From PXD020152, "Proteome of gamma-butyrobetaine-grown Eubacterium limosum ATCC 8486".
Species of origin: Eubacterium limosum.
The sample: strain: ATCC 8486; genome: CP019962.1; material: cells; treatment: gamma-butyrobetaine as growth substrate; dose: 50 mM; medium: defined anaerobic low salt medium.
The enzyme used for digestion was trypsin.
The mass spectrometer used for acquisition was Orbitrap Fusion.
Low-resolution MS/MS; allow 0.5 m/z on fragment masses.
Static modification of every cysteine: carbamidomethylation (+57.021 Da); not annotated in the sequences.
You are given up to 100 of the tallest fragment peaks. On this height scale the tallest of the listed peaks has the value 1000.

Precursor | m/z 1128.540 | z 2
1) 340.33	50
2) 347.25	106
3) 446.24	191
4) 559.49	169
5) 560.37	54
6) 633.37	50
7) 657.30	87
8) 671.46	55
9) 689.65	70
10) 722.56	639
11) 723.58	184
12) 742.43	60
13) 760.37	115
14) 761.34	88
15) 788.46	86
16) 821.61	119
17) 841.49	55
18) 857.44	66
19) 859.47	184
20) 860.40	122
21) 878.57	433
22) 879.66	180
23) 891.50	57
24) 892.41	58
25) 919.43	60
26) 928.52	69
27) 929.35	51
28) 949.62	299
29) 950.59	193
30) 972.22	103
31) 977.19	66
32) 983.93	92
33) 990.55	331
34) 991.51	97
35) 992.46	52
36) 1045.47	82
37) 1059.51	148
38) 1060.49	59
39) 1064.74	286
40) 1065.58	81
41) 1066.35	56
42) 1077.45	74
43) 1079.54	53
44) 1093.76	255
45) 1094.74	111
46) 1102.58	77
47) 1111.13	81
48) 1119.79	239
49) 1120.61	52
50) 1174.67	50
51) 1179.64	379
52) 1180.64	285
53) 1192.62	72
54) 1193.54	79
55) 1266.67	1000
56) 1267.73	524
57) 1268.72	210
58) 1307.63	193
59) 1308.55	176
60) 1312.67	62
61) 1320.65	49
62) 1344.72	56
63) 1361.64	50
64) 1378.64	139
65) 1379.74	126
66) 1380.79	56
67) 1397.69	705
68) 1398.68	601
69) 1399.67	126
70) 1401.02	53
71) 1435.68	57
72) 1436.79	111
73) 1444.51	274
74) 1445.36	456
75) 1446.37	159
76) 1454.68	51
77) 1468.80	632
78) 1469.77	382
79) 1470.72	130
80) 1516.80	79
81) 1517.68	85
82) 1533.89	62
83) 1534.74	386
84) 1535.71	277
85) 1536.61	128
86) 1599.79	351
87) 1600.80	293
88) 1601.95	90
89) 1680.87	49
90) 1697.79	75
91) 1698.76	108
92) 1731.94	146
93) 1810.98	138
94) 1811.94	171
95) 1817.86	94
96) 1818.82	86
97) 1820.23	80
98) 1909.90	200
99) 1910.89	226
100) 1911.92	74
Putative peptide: VPELSMMAMSDDAGVYIVTAR [almost certain]
Formula: C96H158N24O32S3
Intensity explained: 72%
Bonds covered: 14 of 20
Precursor neutral mass: 2255.065 Da
Residues the ladder does not order: V1-L4, S5-M6, T19-R21
Matched peaks: 1266.67 is y12, 1397.69 is y13, 722.56 is y6, 1468.80 is y14, 1398.68 is y13 isotope, 1267.73 is y12 isotope, 878.57 is y8, 1534.74 is b15, 1469.77 is y14 isotope, 1179.64 is y11, 1599.79 is y15, 990.55 is b9, 949.62 is y9, 1600.80 is y15 isotope, 1064.74 is y10, 1180.64 is y11 isotope, 1535.71 is b15 isotope, 1119.79 is precursor-H2O^2, 1910.89 is b18 isotope, 1909.90 is b18, 1307.63 is b12, 950.59 is y9 isotope, 446.24 is y4, 723.58 is y6 isotope, 859.47 is b8, 879.66 is y8 isotope, 1308.55 is b12 isotope, 1811.94 is b17 isotope, 559.49 is y5, 1059.51 is b10-H2O, 1378.64 is b13, 1810.98 is b17, 860.40 is b8 isotope, 821.61 is y7, 760.37 is a7, 347.25 is y3, 991.51 is b9 isotope, 1817.86 is y17, 657.30 is b6, 1818.82 is y17 isotope, 788.46 is b7, 1065.58 is y10 isotope, 1516.80 is b15-H2O, 1697.79 is b16, 1077.45 is b10, 1192.62 is b11, 1060.49 is b10-H2O isotope, 1435.68 is b14, 841.49 is b8-H2O, 560.37 is y5 isotope, 1174.67 is b11-H2O, 1361.64 is b13-NH3